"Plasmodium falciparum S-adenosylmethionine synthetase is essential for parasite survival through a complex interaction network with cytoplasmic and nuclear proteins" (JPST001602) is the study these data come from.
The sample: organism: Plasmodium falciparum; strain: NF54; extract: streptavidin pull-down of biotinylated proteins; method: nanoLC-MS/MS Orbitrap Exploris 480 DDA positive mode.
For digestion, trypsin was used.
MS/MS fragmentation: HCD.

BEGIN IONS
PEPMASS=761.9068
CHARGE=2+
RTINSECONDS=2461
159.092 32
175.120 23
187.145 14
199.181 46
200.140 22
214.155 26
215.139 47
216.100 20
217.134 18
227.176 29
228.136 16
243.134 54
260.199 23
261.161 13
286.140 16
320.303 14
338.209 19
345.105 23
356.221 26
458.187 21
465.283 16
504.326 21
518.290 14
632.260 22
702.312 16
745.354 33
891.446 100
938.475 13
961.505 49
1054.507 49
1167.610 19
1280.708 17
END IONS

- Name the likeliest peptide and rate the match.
  ELLLYPFEEELK - 99%

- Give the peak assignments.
  int(LL-CO) (199.181), a2 (215.139), int(LL) (227.176), b2 (243.134), y2 (260.199), b3-H2O (338.209), b3 (356.221), y4 (518.290), int(PFEEE) (632.260), y7 (891.446), y8 (1054.507), y9 (1167.610), y10 (1280.708)

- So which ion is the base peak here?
  The identity of the m/z 891.446 peak is y7: the last 7 residues (PFEEELK), charge 1+.

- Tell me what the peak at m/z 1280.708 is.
  Ion y10 is the peak at m/z 1280.708: the last 10 residues (LLYPFEEELK), charge 1+.